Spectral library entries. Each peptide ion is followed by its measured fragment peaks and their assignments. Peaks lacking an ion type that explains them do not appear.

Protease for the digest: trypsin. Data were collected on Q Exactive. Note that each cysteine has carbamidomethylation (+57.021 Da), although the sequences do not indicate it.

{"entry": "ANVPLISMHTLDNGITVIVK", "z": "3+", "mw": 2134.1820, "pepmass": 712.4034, "mz_values": [110.072, 129.102, 130.086, 147.113, 158.093, 169.061, 173.128, 183.149, 185.165, 186.088, 201.124, 211.144, 213.160, 229.119, 246.182, 257.161, 285.157, 314.208, 324.227, 359.265, 411.261, 559.381, 655.378, 679.355, 820.956, 843.528, 958.550, 1071.630, 1172.675], "intensity_values": [0.093, 0.076, 0.062, 0.148, 0.075, 0.237, 0.026, 0.219, 0.017, 1.000, 0.051, 0.206, 0.026, 0.017, 0.131, 0.025, 0.061, 0.028, 0.029, 0.077, 0.023, 0.031, 0.023, 0.064, 0.017, 0.030, 0.027, 0.033, 0.071], "annotation": ["Imm-H", "y(1)-18", "y(1)-17", "y(1)", "a(2)", "b(2)-17", "internal-IS-28", "internal-PL-28", "internal-VI-28", "b(2)", "internal-IS", "internal-PL", "internal-VI", "internal-LD", "y(2)", "a(3)", "b(3)", "internal-LIS", "internal-PLI", "y(3)", "internal-PLIS", "y(5)", "y(12)^2", "internal-PLISMH", "y(15)^2", "y(8)", "y(9)", "y(10)", "y(11)"]}
P(correct): 0.99

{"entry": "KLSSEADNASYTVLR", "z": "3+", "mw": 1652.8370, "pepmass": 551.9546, "mz_values": [102.055, 136.076, 158.093, 173.128, 175.119, 183.113, 187.071, 201.124, 223.108, 224.175, 230.077, 242.186, 251.102, 271.176, 288.203, 301.114, 311.206, 329.218, 370.245, 387.272, 488.322, 545.295, 598.319, 616.331, 633.368, 651.382, 720.402, 731.357, 738.415, 809.452, 845.402, 986.438], "intensity_values": [0.070, 0.781, 0.105, 0.080, 0.519, 0.044, 0.054, 0.094, 0.177, 0.047, 0.081, 0.077, 0.075, 0.288, 0.148, 0.054, 0.074, 0.055, 0.042, 0.295, 0.852, 0.172, 0.042, 0.184, 0.070, 0.779, 0.065, 0.416, 1.000, 0.107, 0.316, 0.050], "annotation": ["Imm-E", "Imm-Y", "y(1)-17", "internal-LS-28", "y(1)", "internal-LS-18", "internal-AD", "internal-LS", "internal-SY-28", "b(2)-18", "internal-DN", "b(2)", "internal-SY", "y(2)-17", "y(2)", "internal-ADN", "b(3)-18", "b(3)", "y(3)-17", "y(3)", "y(4)", "b(5)", "b(6)-18", "b(6)", "y(5)-18", "y(5)", "y(6)-18", "b(7)", "y(6)", "y(7)", "b(8)", "b(10)-17"]}
P(correct): 0.99